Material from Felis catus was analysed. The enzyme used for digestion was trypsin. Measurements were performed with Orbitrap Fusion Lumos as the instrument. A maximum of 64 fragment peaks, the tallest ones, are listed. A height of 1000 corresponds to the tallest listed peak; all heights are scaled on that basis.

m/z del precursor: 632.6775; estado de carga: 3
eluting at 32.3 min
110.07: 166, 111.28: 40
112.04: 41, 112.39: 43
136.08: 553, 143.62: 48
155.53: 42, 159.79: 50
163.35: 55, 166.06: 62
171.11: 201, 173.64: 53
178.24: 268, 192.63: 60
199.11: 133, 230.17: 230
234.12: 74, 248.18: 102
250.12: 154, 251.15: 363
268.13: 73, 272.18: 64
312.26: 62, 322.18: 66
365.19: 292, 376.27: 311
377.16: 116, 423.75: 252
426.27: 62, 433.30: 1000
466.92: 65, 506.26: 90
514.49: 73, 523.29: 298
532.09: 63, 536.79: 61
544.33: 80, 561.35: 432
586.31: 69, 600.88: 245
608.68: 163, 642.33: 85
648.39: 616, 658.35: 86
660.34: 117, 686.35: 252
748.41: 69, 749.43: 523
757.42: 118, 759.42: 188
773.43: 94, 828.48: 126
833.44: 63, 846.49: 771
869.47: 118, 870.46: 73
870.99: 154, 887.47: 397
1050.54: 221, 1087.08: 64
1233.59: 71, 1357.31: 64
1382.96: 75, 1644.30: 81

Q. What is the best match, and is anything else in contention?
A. LHNPPTINYPTSQGK(tmt) (prob. 99%)

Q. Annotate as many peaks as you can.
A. 110.07 is imm. H, 136.08 is imm. Y, 171.11 is int(PT-CO), 199.11 is int(PT), 230.17 is tag ion, 251.15 is b2, 365.19 is b3, 376.27 is y1, 423.75 is y6++, 433.30 is y2, 523.29 is int(PPTIN), 544.33 is y3-NH3, 561.35 is y3, 642.33 is b6-H2O, 648.39 is y4, 660.34 is b6, 686.35 is int(PPTINY), 749.43 is y5, 757.42 is y12-H2O++, 773.43 is b7, 828.48 is y6-H2O, 846.49 is y6, 887.47 is b8, 1050.54 is b9

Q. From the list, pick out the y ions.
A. y1, y2, y3, y4, y5 and y6.